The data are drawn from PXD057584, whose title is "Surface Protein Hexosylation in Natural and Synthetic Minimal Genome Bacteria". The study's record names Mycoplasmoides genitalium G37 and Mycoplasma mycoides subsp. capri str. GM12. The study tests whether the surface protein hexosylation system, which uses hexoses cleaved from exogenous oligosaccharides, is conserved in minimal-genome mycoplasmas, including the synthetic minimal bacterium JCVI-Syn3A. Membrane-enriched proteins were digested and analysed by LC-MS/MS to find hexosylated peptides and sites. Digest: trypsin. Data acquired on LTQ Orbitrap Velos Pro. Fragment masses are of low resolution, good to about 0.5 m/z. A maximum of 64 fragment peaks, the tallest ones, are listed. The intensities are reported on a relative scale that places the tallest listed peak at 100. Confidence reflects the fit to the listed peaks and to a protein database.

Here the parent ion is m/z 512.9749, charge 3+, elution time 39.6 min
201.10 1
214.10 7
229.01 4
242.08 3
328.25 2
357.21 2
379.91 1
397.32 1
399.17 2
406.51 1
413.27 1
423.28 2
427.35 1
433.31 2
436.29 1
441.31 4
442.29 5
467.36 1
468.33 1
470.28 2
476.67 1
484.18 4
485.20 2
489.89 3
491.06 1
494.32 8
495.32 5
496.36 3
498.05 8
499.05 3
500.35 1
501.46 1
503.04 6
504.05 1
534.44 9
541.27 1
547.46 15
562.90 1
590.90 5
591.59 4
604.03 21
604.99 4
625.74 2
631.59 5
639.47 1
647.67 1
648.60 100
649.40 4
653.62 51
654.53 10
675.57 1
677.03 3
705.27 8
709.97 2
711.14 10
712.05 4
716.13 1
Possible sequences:
- [+57.0215]-ALDLAIAELKPGIR: moderate, 80%
Fragment annotation: 648.60 y(12)++, 534.44 y(10)++, 705.27 y(13)++, 214.10 a(2), 590.90 y(11)++, 242.08 b(2), 357.21 b(3)